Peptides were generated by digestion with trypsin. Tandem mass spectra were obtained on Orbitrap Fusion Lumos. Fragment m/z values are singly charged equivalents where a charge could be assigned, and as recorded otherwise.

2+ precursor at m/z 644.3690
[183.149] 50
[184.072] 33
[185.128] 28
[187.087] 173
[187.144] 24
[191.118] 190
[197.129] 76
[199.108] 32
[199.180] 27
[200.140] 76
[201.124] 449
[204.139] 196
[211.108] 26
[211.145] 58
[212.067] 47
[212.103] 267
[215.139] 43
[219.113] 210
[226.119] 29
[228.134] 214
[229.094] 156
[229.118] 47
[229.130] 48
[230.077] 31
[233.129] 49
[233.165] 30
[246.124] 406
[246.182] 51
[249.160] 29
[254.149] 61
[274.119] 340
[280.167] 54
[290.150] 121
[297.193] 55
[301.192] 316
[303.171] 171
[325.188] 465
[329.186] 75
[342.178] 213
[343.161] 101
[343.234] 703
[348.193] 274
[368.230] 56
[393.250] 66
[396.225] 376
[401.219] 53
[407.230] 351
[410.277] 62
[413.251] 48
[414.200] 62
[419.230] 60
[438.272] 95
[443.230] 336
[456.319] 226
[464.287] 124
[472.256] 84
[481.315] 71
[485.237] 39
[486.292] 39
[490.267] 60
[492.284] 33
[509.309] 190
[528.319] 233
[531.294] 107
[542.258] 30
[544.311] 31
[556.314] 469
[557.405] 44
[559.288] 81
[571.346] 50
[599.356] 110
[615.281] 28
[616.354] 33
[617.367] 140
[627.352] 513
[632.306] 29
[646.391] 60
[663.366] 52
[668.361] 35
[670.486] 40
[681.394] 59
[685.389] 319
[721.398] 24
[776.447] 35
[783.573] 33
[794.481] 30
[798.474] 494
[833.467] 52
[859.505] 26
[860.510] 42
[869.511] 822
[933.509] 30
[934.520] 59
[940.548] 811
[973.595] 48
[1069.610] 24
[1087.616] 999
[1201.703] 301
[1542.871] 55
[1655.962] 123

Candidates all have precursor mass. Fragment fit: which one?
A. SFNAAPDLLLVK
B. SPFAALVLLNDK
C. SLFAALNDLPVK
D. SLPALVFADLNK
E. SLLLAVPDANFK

Answer: C
The b and y ions that match come to 1 for A, 0 for B, 14 for C, 3 for D and 3 for E.

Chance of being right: 99%
Labelled peaks: 246.182 y2 +VK, 343.234 y3 +P, 456.319 y4 +L, 571.346 y5 +D, 685.389 y6 +N, 798.474 y7 +L, 869.511 y8 +A, 940.548 y9 +A, 1087.616 y10 +F, 544.311 y10^2+, 201.124 b2 +SL, 348.193 b3 +F, 419.230 b4 +A, 490.267 b5 +A, 668.361 y6-NH3, 1069.610 y10-H2O, 401.219 b4-H2O, 472.256 b5-H2O, 290.150 FAA internal, 343.161 LND internal, 414.200 ALND internal